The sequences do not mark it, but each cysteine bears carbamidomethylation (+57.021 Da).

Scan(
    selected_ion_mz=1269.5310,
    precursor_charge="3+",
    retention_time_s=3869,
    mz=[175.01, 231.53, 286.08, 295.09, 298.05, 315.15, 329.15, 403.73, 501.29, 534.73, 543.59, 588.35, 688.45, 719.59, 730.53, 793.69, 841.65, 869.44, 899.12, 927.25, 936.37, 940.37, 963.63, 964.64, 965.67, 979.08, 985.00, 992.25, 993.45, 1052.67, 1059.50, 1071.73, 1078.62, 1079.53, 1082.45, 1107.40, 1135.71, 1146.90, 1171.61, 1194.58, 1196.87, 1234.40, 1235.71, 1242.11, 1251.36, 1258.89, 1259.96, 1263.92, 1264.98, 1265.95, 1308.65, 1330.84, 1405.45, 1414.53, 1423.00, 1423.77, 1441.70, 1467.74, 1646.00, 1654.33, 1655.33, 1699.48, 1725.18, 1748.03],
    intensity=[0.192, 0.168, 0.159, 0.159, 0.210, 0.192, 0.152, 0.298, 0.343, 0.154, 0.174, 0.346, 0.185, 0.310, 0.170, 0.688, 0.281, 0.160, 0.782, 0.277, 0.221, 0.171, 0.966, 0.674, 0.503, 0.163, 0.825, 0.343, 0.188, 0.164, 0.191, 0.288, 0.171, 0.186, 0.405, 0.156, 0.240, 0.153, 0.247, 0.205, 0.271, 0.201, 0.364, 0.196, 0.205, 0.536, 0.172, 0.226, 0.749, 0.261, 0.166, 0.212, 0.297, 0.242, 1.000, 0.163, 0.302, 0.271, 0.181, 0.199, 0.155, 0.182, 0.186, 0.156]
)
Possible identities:
1) WKVGDEVIVHCNQDDGDDEECNGGDPMFSPTQR | probable
Molecular formula: C156H232N46O60S3
Share of listed intensity explained: 28%
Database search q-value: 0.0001
Source protein: Alcohol dehydrogenase (adhA, Q49134)
Location: 120-152
Taxon: Methylorubrum extorquens
Peak annotations:
y1	175.01
y2-17	286.08
b2	315.15
y4	501.29
y5	588.35
b12^2	719.59
b16^2	927.25
y8	963.63
y8 iso1	964.64
y9	1078.62
y10 or a10	1135.71
b21^2	1251.36
parent-18^3	1263.92
b25^2	1423.00

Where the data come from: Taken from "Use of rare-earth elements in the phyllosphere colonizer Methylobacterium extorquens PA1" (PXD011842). Biological source: Methylorubrum extorquens PA1. Recorded for this sample: strain: PA1; material: bacterial cells. Protein cleavage by trypsin. Instrument: Orbitrap Fusion (fragmentation by HCD). Fragment tolerance: 0.5 m/z.